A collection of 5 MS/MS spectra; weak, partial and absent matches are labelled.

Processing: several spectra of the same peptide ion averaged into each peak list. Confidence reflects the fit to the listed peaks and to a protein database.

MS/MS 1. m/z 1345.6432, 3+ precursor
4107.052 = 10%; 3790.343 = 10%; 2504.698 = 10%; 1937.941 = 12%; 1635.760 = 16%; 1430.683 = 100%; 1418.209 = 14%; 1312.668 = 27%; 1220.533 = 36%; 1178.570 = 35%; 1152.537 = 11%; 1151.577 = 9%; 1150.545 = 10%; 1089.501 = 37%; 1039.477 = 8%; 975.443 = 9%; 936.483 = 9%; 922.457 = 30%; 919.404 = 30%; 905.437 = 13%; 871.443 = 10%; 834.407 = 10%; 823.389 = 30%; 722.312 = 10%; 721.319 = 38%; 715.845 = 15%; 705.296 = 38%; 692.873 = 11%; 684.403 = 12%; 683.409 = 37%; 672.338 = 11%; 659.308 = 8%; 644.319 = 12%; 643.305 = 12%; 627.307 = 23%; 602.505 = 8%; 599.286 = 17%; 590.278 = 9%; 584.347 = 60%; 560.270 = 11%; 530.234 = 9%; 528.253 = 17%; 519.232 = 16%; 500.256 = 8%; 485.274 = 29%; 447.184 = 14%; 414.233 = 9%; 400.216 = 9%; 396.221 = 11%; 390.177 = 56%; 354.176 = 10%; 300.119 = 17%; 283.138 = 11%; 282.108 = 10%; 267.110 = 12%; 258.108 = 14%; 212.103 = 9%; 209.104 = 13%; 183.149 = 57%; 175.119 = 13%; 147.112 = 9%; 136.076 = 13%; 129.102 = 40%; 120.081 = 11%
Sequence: GDKLAVVSTAN(deam)QDSPLMGEAISGASGFPIMGLDVWEHAY, probability 90%
Peaks accounted for:
4107.052 = 10% [unassigned]; 3790.343 = 10% [unassigned]; 2504.698 = 10% [unassigned]; 1937.941 = 12% [unassigned]; 1635.760 = 16% [unassigned]; 1430.683 = 100% [y(12)]; 1418.209 = 14% [unassigned]; 1312.668 = 27% [unassigned]; 1220.533 = 36% [y(10)]; 1178.570 = 35% [unassigned]; 1152.537 = 11% [unassigned]; 1151.577 = 9% [unassigned]; 1150.545 = 10% [unassigned]; 1089.501 = 37% [y(9)]; 1039.477 = 8% [unassigned]; 975.443 = 9% [unassigned]; 936.483 = 9% [unassigned]; 922.457 = 30% [unassigned]; 919.404 = 30% [y(7)]; 905.437 = 13% [unassigned]; 871.443 = 10% [unassigned]; 834.407 = 10% [unassigned]; 823.389 = 30% [unassigned]; 722.312 = 10% [unassigned]; 721.319 = 38% [unassigned]; 715.845 = 15% [y(12)^2]; 705.296 = 38% [y(5)]; 692.873 = 11% [unassigned]; 684.403 = 12% [b(7)+i]; 683.409 = 37% [b(7)]; 672.338 = 11% [unassigned]; 659.308 = 8% [unassigned]; 644.319 = 12% [unassigned]; 643.305 = 12% [unassigned]; 627.307 = 23% [unassigned]; 602.505 = 8% [unassigned]; 599.286 = 17% [internal PLMGEA]; 590.278 = 9% [unassigned]; 584.347 = 60% [b(6)]; 560.270 = 11% [unassigned]; 530.234 = 9% [unassigned]; 528.253 = 17% [internal PLMGE]; 519.232 = 16% [y(4)]; 500.256 = 8% [unassigned]; 485.274 = 29% [b(5)]; 447.184 = 14% [unassigned]; 414.233 = 9% [b(4)]; 400.216 = 9% [unassigned]; 396.221 = 11% [b(4)-H2O]; 390.177 = 56% [y(3)]; 354.176 = 10% [unassigned]; 300.119 = 17% [internal DSP]; 283.138 = 11% [b(3)-H2O]; 282.108 = 10% [internal DSP-H2O]; 267.110 = 12% [internal EH]; 258.108 = 14% [internal GEA]; 212.103 = 9% [unassigned]; 209.104 = 13% [internal HA]; 183.149 = 57% [unassigned]; 175.119 = 13% [unassigned]; 147.112 = 9% [unassigned]; 136.076 = 13% [imm Y]; 129.102 = 40% [unassigned]; 120.081 = 11% [imm F]

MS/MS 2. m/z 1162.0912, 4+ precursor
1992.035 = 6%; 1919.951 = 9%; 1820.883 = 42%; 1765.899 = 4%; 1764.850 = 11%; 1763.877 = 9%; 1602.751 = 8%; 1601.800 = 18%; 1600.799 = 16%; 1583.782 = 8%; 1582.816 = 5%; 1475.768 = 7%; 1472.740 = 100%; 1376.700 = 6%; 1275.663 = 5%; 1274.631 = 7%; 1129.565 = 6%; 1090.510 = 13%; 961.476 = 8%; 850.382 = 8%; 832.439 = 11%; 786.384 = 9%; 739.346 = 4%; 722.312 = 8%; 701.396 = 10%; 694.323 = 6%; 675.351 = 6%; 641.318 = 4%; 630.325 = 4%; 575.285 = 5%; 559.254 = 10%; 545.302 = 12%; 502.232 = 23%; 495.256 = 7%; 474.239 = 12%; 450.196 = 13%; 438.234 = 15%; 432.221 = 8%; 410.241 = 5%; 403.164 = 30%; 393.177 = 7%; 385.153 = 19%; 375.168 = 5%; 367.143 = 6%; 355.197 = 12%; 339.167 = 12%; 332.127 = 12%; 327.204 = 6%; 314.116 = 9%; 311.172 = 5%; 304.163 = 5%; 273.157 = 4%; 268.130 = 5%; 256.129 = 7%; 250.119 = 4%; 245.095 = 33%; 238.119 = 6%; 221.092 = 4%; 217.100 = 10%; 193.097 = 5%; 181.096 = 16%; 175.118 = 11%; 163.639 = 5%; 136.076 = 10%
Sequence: FVDNIYRYTLAGTEVSALLGRMPSAVGYQPTLAEEMGVLQER, probability 90%
Peaks accounted for:
1992.035 = 6% [unassigned]; 1919.951 = 9% [y(17)]; 1820.883 = 42% [y(16)]; 1765.899 = 4% [unassigned]; 1764.850 = 11% [unassigned]; 1763.877 = 9% [y(15)]; 1602.751 = 8% [unassigned]; 1601.800 = 18% [y(14)+i]; 1600.799 = 16% [y(14)]; 1583.782 = 8% [y(14)-NH3]; 1582.816 = 5% [y(14)-H2O]; 1475.768 = 7% [unassigned]; 1472.740 = 100% [y(13)]; 1376.700 = 6% [unassigned]; 1275.663 = 5% [b(23)-H2O^2]; 1274.631 = 7% [y(11)]; 1129.565 = 6% [unassigned]; 1090.510 = 13% [y(9)]; 961.476 = 8% [y(8)]; 850.382 = 8% [unassigned]; 832.439 = 11% [y(7)]; 786.384 = 9% [unassigned]; 739.346 = 4% [unassigned]; 722.312 = 8% [unassigned]; 701.396 = 10% [y(6)]; 694.323 = 6% [unassigned]; 675.351 = 6% [unassigned]; 641.318 = 4% [internal PTLAEE]; 630.325 = 4% [unassigned]; 575.285 = 5% [internal PSAVGY]; 559.254 = 10% [unassigned]; 545.302 = 12% [y(4)]; 502.232 = 23% [unassigned]; 495.256 = 7% [unassigned]; 474.239 = 12% [unassigned]; 450.196 = 13% [unassigned]; 438.234 = 15% [unassigned]; 432.221 = 8% [y(3)]; 410.241 = 5% [unassigned]; 403.164 = 30% [unassigned]; 393.177 = 7% [unassigned]; 385.153 = 19% [unassigned]; 375.168 = 5% [unassigned]; 367.143 = 6% [unassigned]; 355.197 = 12% [internal PSAV]; 339.167 = 12% [unassigned]; 332.127 = 12% [unassigned]; 327.204 = 6% [unassigned]; 314.116 = 9% [unassigned]; 311.172 = 5% [unassigned]; 304.163 = 5% [y(2)]; 273.157 = 4% [y(4)^2]; 268.130 = 5% [unassigned]; 256.129 = 7% [internal PSA]; 250.119 = 4% [unassigned]; 245.095 = 33% [unassigned]; 238.119 = 6% [internal PSA-H2O]; 221.092 = 4% [internal GY]; 217.100 = 10% [unassigned]; 193.097 = 5% [internal GY-CO]; 181.096 = 16% [unassigned]; 175.118 = 11% [y(1)]; 163.639 = 5% [unassigned]; 136.076 = 10% [imm Y]

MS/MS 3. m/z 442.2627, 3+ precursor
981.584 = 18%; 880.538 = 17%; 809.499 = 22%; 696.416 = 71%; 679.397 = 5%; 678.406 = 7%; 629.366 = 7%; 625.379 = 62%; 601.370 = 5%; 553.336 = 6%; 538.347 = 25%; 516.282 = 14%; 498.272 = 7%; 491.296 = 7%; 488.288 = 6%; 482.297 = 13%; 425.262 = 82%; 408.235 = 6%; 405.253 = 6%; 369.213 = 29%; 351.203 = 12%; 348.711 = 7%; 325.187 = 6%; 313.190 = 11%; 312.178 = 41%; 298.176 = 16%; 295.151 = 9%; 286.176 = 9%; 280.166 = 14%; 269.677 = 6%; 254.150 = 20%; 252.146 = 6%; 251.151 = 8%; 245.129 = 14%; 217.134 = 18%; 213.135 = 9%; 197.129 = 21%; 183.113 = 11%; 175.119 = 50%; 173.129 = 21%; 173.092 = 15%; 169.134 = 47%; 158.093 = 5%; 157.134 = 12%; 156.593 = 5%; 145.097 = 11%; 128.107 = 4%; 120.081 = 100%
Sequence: FPVTAIASILHR, probability 99%
Peaks accounted for:
981.584 = 18% [y(9)]; 880.538 = 17% [y(8)]; 809.499 = 22% [y(7)]; 696.416 = 71% [y(6)]; 679.397 = 5% [unassigned]; 678.406 = 7% [y(6)-H2O]; 629.366 = 7% [b(6)]; 625.379 = 62% [y(5)]; 601.370 = 5% [a(6)]; 553.336 = 6% [internal PVTAIA]; 538.347 = 25% [y(4)]; 516.282 = 14% [b(5)]; 498.272 = 7% [b(5)-H2O]; 491.296 = 7% [y(9)^2]; 488.288 = 6% [a(5)]; 482.297 = 13% [internal PVTAI]; 425.262 = 82% [y(3)]; 408.235 = 6% [y(3)-NH3]; 405.253 = 6% [y(7)^2]; 369.213 = 29% [internal PVTA]; 351.203 = 12% [unassigned]; 348.711 = 7% [y(6)^2]; 325.187 = 6% [unassigned]; 313.190 = 11% [y(5)^2]; 312.178 = 41% [y(2)]; 298.176 = 16% [internal PVT]; 295.151 = 9% [y(2)-NH3]; 286.176 = 9% [internal TAI]; 280.166 = 14% [internal PVT-H2O]; 269.677 = 6% [y(4)^2]; 254.150 = 20% [unassigned]; 252.146 = 6% [unassigned]; 251.151 = 8% [internal LH]; 245.129 = 14% [b(2)]; 217.134 = 18% [a(2)]; 213.135 = 9% [y(3)^2]; 197.129 = 21% [internal PV]; 183.113 = 11% [unassigned]; 175.119 = 50% [y(1)]; 173.129 = 21% [unassigned]; 173.092 = 15% [internal TA]; 169.134 = 47% [internal PV-CO]; 158.093 = 5% [y(1)-NH3]; 157.134 = 12% [unassigned]; 156.593 = 5% [y(2)^2]; 145.097 = 11% [internal TA-CO]; 128.107 = 4% [unassigned]; 120.081 = 100% [imm F]

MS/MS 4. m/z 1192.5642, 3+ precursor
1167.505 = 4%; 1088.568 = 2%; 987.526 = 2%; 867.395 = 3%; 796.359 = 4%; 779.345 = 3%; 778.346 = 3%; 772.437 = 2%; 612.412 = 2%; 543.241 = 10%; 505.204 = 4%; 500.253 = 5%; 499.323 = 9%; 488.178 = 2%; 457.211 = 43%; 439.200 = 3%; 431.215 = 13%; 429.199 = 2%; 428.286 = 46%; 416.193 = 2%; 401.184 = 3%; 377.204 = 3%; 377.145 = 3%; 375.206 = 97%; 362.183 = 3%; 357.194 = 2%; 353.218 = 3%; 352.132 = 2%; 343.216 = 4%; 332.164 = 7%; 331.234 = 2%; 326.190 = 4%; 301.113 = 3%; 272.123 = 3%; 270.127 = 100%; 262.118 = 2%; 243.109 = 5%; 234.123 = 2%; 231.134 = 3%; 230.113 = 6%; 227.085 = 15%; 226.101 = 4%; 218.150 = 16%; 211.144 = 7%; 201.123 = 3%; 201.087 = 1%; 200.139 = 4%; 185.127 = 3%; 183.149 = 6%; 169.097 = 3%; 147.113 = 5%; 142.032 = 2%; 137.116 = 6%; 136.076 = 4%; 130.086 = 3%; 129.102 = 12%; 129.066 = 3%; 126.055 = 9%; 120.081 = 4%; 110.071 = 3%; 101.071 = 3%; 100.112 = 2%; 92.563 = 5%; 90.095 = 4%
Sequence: GANFDKYAGQDIVSN(deam)ASCTTNCLAPLAKVINDNF, probability 20%; else GANFDKYAGQDIVSNASCTTNCLAPLAKVIN(deam)DNF, probability 20%; else GANFDKYAGQDIVSNASCTTN(deam)CLAPLAKVINDNF, probability 15%
Too few site-determining ions to place the modification firmly.
Peaks accounted for, assuming the first:
1167.505 = 4% [b(11)]; 1088.568 = 2% [unassigned]; 987.526 = 2% [unassigned]; 867.395 = 3% [b(8)]; 796.359 = 4% [b(7)]; 779.345 = 3% [unassigned]; 778.346 = 3% [b(7)-H2O]; 772.437 = 2% [unassigned]; 612.412 = 2% [unassigned]; 543.241 = 10% [unassigned]; 505.204 = 4% [b(5)]; 500.253 = 5% [unassigned]; 499.323 = 9% [unassigned]; 488.178 = 2% [b(5)-NH3]; 457.211 = 43% [unassigned]; 439.200 = 3% [unassigned]; 431.215 = 13% [unassigned]; 429.199 = 2% [unassigned]; 428.286 = 46% [unassigned]; 416.193 = 2% [unassigned]; 401.184 = 3% [unassigned]; 377.204 = 3% [unassigned]; 377.145 = 3% [y(3)-H2O]; 375.206 = 97% [unassigned]; 362.183 = 3% [unassigned]; 357.194 = 2% [unassigned]; 353.218 = 3% [unassigned]; 352.132 = 2% [unassigned]; 343.216 = 4% [unassigned]; 332.164 = 7% [unassigned]; 331.234 = 2% [unassigned]; 326.190 = 4% [unassigned]; 301.113 = 3% [unassigned]; 272.123 = 3% [unassigned]; 270.127 = 100% [unassigned]; 262.118 = 2% [y(2)-H2O]; 243.109 = 5% [b(3)]; 234.123 = 2% [unassigned]; 231.134 = 3% [unassigned]; 230.113 = 6% [unassigned]; 227.085 = 15% [unassigned]; 226.101 = 4% [unassigned]; 218.150 = 16% [unassigned]; 211.144 = 7% [unassigned]; 201.123 = 3% [unassigned]; 201.087 = 1% [unassigned]; 200.139 = 4% [unassigned]; 185.127 = 3% [unassigned]; 183.149 = 6% [unassigned]; 169.097 = 3% [unassigned]; 147.113 = 5% [unassigned]; 142.032 = 2% [unassigned]; 137.116 = 6% [unassigned]; 136.076 = 4% [imm Y]; 130.086 = 3% [unassigned]; 129.102 = 12% [unassigned]; 129.066 = 3% [b(2)]; 126.055 = 9% [unassigned]; 120.081 = 4% [imm F]; 110.071 = 3% [unassigned]; 101.071 = 3% [a(2)]; 100.112 = 2% [unassigned]; 92.563 = 5% [unassigned]; 90.095 = 4% [unassigned]

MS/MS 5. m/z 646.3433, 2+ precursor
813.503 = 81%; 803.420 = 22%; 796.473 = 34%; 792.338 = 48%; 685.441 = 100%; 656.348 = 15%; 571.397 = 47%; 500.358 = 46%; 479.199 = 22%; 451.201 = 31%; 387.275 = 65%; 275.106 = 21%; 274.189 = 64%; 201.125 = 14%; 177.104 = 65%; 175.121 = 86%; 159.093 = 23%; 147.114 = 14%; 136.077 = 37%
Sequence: E(pyro)YGFQNALIVR, probability 99%
Peaks accounted for:
813.503 = 81% [y(7)]; 803.420 = 22% [unassigned]; 796.473 = 34% [y(7)-NH3]; 792.338 = 48% [b(7)]; 685.441 = 100% [y(6)]; 656.348 = 15% [unassigned]; 571.397 = 47% [y(5)]; 500.358 = 46% [y(4)]; 479.199 = 22% [b(4)]; 451.201 = 31% [a(4)]; 387.275 = 65% [y(3)]; 275.106 = 21% [b(2)]; 274.189 = 64% [y(2)]; 201.125 = 14% [unassigned]; 177.104 = 65% [unassigned]; 175.121 = 86% [y(1)]; 159.093 = 23% [unassigned]; 147.114 = 14% [unassigned]; 136.077 = 37% [imm Y]

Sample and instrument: Sample species: Escherichia coli. Fragmentation was done with HCD.